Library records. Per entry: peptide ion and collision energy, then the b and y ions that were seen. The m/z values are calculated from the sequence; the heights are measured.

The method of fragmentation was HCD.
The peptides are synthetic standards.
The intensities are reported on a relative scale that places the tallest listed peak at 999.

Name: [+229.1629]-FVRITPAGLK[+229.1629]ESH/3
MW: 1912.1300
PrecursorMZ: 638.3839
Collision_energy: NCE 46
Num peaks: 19
156.077 999 y1
243.109 220 y2
316.708 180 b3++
372.151 40 y3
373.250 10 b4++
377.239 380 b1
472.300 20 b6++
476.307 220 b2
534.306 10 y8++
536.329 40 b8++
592.871 20 b9++
632.408 60 b3
846.540 10 b5
899.515 30 y6
970.552 20 y7
1014.630 10 b7
1067.605 30 y8
1071.651 40 b8
1184.735 30 b9

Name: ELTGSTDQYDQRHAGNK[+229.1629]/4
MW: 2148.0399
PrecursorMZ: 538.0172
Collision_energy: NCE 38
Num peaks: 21
243.134 110 b2
347.203 60 y7+++
376.276 420 y1
378.222 90 y5++
456.272 200 y6++
482.586 60 y10+++
490.319 160 y2
520.302 999 y7++
520.929 160 y11+++
547.340 390 y3
554.611 270 y12+++
577.815 420 y8++
583.622 260 y13+++
602.629 480 y14+++
618.377 200 y4
659.347 749 y9++
723.376 430 y10++
755.436 70 y5
780.889 480 y11++
831.413 150 y12++
903.440 100 y14++

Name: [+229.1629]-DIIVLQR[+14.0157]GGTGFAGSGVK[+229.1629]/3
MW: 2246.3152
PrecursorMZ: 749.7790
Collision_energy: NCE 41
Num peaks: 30
345.197 999 b1
376.276 639 y1
458.281 639 b2
475.344 100 y2
532.366 200 y3
541.350 30 b7++
571.365 749 b3
619.398 130 y4
668.880 20 y12++
670.434 679 b4
676.419 340 y5
677.406 130 b11++
747.456 250 y6
750.940 70 b12++
783.518 280 b5
786.459 20 b13++
789.452 20 y14++
814.970 30 b14++
838.986 70 y15++
858.486 40 b15++
886.996 120 b16++
894.525 50 y7
895.528 80 y16++
911.576 130 b6
936.531 30 b17++
951.546 100 y8
952.070 60 y17++
1052.594 40 y9
1109.615 40 y10
1166.637 150 y11

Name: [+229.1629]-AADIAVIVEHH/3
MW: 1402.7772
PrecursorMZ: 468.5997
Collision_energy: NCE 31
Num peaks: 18
156.077 300 y1
261.127 40 y4++
293.136 220 y2
301.207 20 b1
317.669 120 y5++
367.203 40 y6++
372.244 40 b2
402.722 10 y7++
422.178 210 y3
487.271 849 b3
521.247 519 y4
600.355 759 b4
634.331 450 y5
671.393 999 b5
733.399 140 y6
770.461 290 b6
804.436 30 y7
883.545 20 b7

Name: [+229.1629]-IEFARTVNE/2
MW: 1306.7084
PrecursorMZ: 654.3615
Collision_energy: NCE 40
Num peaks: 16
148.060 240 y1
262.103 529 y2
343.254 759 b1
361.172 20 y3
423.755 539 b5++
472.297 999 b2
474.279 210 b6++
523.813 160 b7++
580.835 330 b8++
618.321 110 y5
619.365 989 b3
689.358 270 y6
690.402 689 b4
836.426 589 y7
846.503 30 b5
965.469 519 y8

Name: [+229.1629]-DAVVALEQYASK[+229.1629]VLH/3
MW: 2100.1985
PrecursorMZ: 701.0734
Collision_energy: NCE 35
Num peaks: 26
156.077 999 y1
269.161 240 y2
345.197 110 b1
368.229 90 y3
406.763 50 y5++
416.234 100 b2
442.282 40 y6++
515.303 320 b3
523.813 70 y7++
587.843 30 y8++
614.371 480 b4
652.364 40 y9++
685.408 829 b5
725.487 70 y4
798.492 350 b6
812.519 200 y5
867.496 240 b12++
883.556 230 y6
917.030 340 b13++
927.535 320 b7
973.572 310 b14++
1046.620 170 y7
1055.593 180 b8
1174.678 60 y8
1218.657 30 b9
1303.721 40 y9

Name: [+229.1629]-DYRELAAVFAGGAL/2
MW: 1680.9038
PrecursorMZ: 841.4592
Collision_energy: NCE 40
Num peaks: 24
132.102 260 y1
203.139 180 y2
260.160 20 y3
317.182 10 y4
345.197 310 b1
508.260 40 b2
524.785 999 b7++
535.287 10 y6
574.319 709 b8++
634.356 170 y7
647.853 460 b9++
664.362 40 b3
669.364 40 y13++
683.372 190 b10++
711.883 230 b11++
740.393 110 b12++
793.404 30 b4
906.488 40 b5
977.525 110 b6
1048.562 260 b7
1147.631 170 b8
1294.699 40 b9
1337.721 120 y13
1365.736 20 b10

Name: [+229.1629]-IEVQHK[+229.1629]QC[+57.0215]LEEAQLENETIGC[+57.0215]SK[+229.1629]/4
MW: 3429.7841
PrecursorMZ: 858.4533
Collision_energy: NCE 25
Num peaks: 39
312.173 30 y3++
376.276 89 y1
397.226 45 y5++
447.749 45 y6++
463.308 164 y2
569.292 30 y8++
597.374 30 b6++
618.338 15 b11+++
623.338 224 y3
642.017 30 b12+++
680.360 999 y4
684.703 164 b13+++
722.398 134 b14+++
765.412 209 b15+++
793.444 194 y5
797.961 15 b9++
803.426 149 b16+++
836.483 30 b5
846.440 492 b17+++
862.482 30 b10++
865.777 75 y18+++
880.123 477 b18+++
894.492 179 y6
917.818 89 b19+++
927.003 45 b11++
936.825 164 b20+++
962.522 75 b12++
990.168 30 b21+++
1019.179 15 b22+++
1023.534 45 y7
1026.551 149 b13++
1083.093 104 b14++
1137.577 75 y8
1147.614 149 b15++
1204.636 45 b16++
1266.620 30 y9
1269.157 89 b17++
1319.681 45 b18++
1404.734 15 b20++

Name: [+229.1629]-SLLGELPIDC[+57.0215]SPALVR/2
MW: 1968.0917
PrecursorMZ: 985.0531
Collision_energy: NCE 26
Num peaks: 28
175.119 270 y1
274.187 40 y2
317.202 200 b1
387.271 20 y3
430.286 360 b2
543.370 579 b3
555.361 100 y5
564.298 10 y10++
600.392 140 b4
642.393 60 y6
729.434 589 b5
802.424 999 y7
842.518 969 b6
917.451 100 y8
1030.535 30 y9
1052.655 100 b8
1127.588 869 y10
1167.682 579 b9
1240.672 250 y11
1327.713 40 b10
1369.714 60 y12
1414.745 70 b11
1426.736 330 y13
1539.820 130 y14
1582.835 20 b13
1652.904 60 y15
1695.919 20 b14
1794.987 40 b15

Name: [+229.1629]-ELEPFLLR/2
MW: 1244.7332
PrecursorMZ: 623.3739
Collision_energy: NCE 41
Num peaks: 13
175.119 679 y1
288.203 70 y2
359.213 440 b1
401.287 50 y3
472.297 320 b2
548.355 20 y4
601.339 999 b3
645.408 629 y5
698.392 160 b4
774.451 50 y6
845.461 440 b5
887.535 190 y7
958.545 110 b6

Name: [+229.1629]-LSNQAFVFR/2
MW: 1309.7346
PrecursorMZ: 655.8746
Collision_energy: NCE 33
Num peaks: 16
175.119 999 y1
322.187 160 y2
343.254 619 b1
421.256 70 y3
430.286 180 b2
544.329 120 b3
568.324 70 y4
639.361 110 y5
672.388 280 b4
743.425 500 b5
767.420 70 y6
881.463 90 y7
890.493 430 b6
968.495 370 y8
989.562 290 b7
1136.630 130 b8

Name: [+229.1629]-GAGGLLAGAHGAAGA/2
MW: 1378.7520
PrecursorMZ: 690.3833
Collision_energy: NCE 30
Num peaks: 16
218.114 30 y3
306.148 50 y8++
346.172 40 y5
483.231 230 y6
517.801 450 b10++
546.312 679 b11++
581.830 999 b12++
585.356 100 b5
611.290 40 y8
617.349 809 b13++
645.859 340 b14++
698.440 160 b6
769.477 70 b7
826.498 130 b8
897.536 490 b9
1162.653 70 b12